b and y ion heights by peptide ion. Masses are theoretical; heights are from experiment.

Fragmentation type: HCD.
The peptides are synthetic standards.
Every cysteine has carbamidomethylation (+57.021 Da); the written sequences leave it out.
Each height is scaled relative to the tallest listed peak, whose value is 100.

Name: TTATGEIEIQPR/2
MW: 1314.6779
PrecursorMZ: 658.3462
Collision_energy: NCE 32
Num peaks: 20
175.119 10 y1
203.103 42 b2
272.172 53 y2
274.140 19 b3
375.187 10 b4
378.224 2 y6^2+
400.230 33 y3
432.209 1 b5
513.314 45 y4
521.780 2 y9^2+
561.251 6 b6
642.357 80 y5
674.336 1 b7
755.441 77 y6
803.378 2 b8
884.484 28 y7
941.505 100 y8
1042.553 76 y9
1113.590 65 y10
1214.638 2 y11

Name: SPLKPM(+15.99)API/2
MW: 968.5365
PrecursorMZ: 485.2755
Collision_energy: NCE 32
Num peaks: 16
185.092 16 b2
229.155 100 y2
298.176 9 b3
300.192 7 y3
335.683 2 b6^2+
371.202 8 b7^2+
419.728 5 b8^2+
426.271 8 b4
441.760 13 y8^2+
523.324 2 b5
544.280 15 y5
670.359 5 b6
672.375 12 y6
741.396 31 b7
785.459 11 y7
882.512 2 y8

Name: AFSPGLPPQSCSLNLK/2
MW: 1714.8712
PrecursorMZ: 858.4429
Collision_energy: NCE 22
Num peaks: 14
219.113 2 b2
306.145 3 b3
460.219 2 b5
572.295 25 y10^2+
573.303 56 b6
628.837 1 y11^2+
670.356 2 b7
705.874 100 y13^2+
749.390 34 y14^2+
821.419 2 y7
1046.530 4 y9
1143.583 96 y10
1313.688 1 y12
1410.741 4 y13

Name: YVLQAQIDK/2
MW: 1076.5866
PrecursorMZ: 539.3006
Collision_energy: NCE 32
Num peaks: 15
147.113 4 y1
262.140 12 y2
263.139 51 b2
375.224 12 y3
376.223 4 b3
408.235 6 y7^2+
503.282 9 y4
504.282 3 b4
574.320 43 y5
575.319 7 b5
702.378 28 y6
703.377 7 b6
815.462 100 y7
816.461 31 b7
914.531 12 y8

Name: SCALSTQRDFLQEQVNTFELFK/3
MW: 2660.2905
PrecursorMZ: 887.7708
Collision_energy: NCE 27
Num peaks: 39
147.113 17 y1
248.070 52 b2
294.181 21 y2
319.107 100 b3
407.265 16 y3
432.191 23 b4
499.271 3 y8^2+
510.232 7 b9^2+
519.223 8 b5
536.308 14 y4
583.767 14 b10^2+
627.822 3 y10^2+
640.309 12 b11^2+
683.376 19 y5
691.851 3 y11^2+
704.338 15 b12^2+
768.859 21 b13^2+
784.424 15 y6
832.888 12 b14^2+
879.441 10 y14^2+
882.423 17 b15^2+
898.467 70 y7
904.431 4 b8
957.491 8 y15^2+
997.535 50 y8
1019.457 10 b9
1021.521 9 y16^2+
1072.045 26 y17^2+
1115.561 81 y18^2+
1125.594 27 y9
1166.526 21 b10
1172.103 38 y19^2+
1207.621 59 y20^2+
1254.636 37 y10
1279.610 35 b11
1382.695 13 y11
1407.669 9 b12
1495.779 3 y12
1536.711 5 b13

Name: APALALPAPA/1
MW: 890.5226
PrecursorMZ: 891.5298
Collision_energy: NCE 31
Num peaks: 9
169.097 31 b2
187.108 75 y2
240.134 17 b3
353.218 75 b4
355.198 29 y4
424.255 100 b5
468.282 41 y5
537.340 55 b6
634.392 12 b7

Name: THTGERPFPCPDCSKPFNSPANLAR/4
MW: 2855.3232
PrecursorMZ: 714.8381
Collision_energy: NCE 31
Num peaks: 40
175.119 11 y1
239.114 100 b2
246.156 3 y2
321.190 6 y6^2+
340.162 12 b3
341.667 2 b6^2+
359.240 1 y3
364.706 1 y7^2+
463.728 3 b8^2+
473.283 3 y4
512.254 2 b9^2+
526.226 1 b5
543.788 21 y10^2+
558.607 3 y15^3+
592.269 7 b10^2+
607.836 6 y11^2+
641.373 47 y6
644.301 3 y17^3+
682.327 3 b6
698.309 5 b12^2+
728.405 23 y7
731.367 9 y13^2+
777.709 2 y20^3+
788.880 1 y14^2+
820.723 1 y21^3+
821.840 4 b14^2+
837.407 13 y15^2+
839.730 12 y22^3+
842.448 30 y8
873.413 47 y23^3+
885.888 4 b15^2+
917.422 6 y16^2+
926.448 9 b8
965.949 5 y17^2+
989.516 14 y9
1086.569 67 y10
1183.531 2 b10
1214.664 2 y11
1301.696 1 y12
1395.611 1 b12

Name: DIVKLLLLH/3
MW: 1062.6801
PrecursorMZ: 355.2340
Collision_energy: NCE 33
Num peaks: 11
156.077 100 y1
229.118 9 b2
269.161 34 y2
328.187 2 b3
368.758 13 y6^2+
382.245 19 y3
418.292 5 y7^2+
495.329 13 y4
569.366 4 b5
608.413 21 y5
736.508 4 y6

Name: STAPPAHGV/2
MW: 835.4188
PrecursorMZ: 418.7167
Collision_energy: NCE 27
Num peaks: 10
175.108 1 y2
189.087 17 b2
260.124 2 b3
289.158 52 y6^2+
312.167 9 y3
324.677 10 y7^2+
383.204 2 y4
480.257 29 y5
577.309 100 y6
648.346 33 y7

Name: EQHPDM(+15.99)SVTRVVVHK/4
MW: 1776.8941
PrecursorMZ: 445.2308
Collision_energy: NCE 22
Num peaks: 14
147.113 8 y1
342.214 4 y9^3+
383.240 4 y3
391.225 8 y10^3+
395.167 10 b3
419.767 100 y7^2+
461.919 39 y12^3+
469.301 45 y8^2+
507.605 16 y13^3+
512.817 98 y9^2+
544.603 24 b14^3+
550.291 4 y14^3+
586.334 8 y10^2+
747.872 4 b13^2+

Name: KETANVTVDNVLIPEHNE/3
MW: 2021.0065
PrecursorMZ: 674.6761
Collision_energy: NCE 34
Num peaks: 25
148.060 8 y1
258.145 2 b2
262.103 5 y2
313.132 15 y5^2+
322.174 2 b6^2+
359.193 2 b3
369.674 1 y6^2+
372.698 3 b7^2+
399.162 38 y3
422.232 1 b8^2+
479.746 2 b9^2+
528.205 5 y4
536.767 8 b10^2+
544.273 6 b5
586.301 14 b11^2+
625.258 100 y5
643.341 17 b6
738.342 29 y6
744.389 11 b7
843.457 7 b8
851.426 14 y7
958.484 13 b9
1072.527 22 b10
1171.595 8 b11
1284.679 3 b12

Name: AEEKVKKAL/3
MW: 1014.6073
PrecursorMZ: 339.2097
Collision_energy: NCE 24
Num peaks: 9
132.102 8 y1
201.087 20 b2
343.750 11 y6^2+
407.245 10 b7^2+
408.271 88 y7^2+
442.764 10 b8^2+
459.329 10 y4
472.792 100 y8^2+
558.397 10 y5

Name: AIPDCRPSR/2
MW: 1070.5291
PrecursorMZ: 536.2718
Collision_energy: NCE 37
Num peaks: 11
175.119 9 y1
185.128 5 b2
338.171 100 y5^2+
359.204 11 y3
395.685 1 y6^2+
444.211 68 y7^2+
500.753 4 y8^2+
675.336 4 y5
713.340 3 b6
790.362 2 y6
887.415 14 y7

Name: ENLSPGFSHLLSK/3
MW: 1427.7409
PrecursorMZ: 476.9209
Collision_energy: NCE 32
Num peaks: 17
147.113 13 y1
234.145 29 y2
244.093 17 b2
299.190 2 y5^2+
342.706 4 y6^2+
347.229 11 y3
357.177 2 b3
416.240 4 y7^2+
444.751 14 y8^2+
460.313 8 y4
493.277 100 y9^2+
536.793 18 y10^2+
597.372 6 y5
684.404 12 y6
831.472 7 y7
888.494 19 y8
985.547 4 y9